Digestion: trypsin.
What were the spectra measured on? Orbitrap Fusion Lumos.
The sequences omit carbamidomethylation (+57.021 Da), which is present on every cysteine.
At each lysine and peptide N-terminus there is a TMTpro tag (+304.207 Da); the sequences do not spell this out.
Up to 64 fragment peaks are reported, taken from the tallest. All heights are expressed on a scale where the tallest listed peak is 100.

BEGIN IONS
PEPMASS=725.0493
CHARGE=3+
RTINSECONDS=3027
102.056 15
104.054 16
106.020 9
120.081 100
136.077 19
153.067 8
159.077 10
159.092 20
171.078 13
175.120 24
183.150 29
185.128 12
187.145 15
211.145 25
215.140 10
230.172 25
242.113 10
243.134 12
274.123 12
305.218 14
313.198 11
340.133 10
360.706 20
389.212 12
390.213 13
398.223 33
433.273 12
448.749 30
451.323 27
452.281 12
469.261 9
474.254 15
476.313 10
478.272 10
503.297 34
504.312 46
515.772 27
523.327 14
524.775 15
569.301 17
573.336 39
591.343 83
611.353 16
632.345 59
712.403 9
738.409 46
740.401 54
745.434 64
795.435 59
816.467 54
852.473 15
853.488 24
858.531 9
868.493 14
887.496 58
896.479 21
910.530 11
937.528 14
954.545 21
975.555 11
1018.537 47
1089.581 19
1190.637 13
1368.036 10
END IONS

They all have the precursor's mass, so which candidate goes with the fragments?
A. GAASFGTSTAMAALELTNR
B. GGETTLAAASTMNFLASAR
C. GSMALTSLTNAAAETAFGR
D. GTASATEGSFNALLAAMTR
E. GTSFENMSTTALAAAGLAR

Answer: A
A count of matched b and y ions gives 16 for A, 1 for B, 1 for C, 1 for D and 1 for E.

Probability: 99%
Ion assignments:
  175.120 y1 +R
  390.213 y3 +TN
  503.297 y4 +L
  632.345 y5 +E
  745.434 y6 +L
  816.467 y7 +A
  887.496 y8 +A
  1018.537 y9 +M
  1089.581 y10 +A
  1190.637 y11 +T
  433.273 b2 +GA
  504.312 b3 +A
  591.343 b4 +S
  738.409 b5 +F
  795.435 b6 +G
  896.479 b7 +T
  573.336 b4-H2O
  476.313 a3
  868.493 a7
  159.077 internal AS
  185.128 internal AL
  187.145 internal LT-CO
  215.140 internal LT
  243.134 internal LE
  274.123 internal AMA
  102.056 immonium E
  104.054 immonium M
  120.081 immonium F
  305.218 whole tag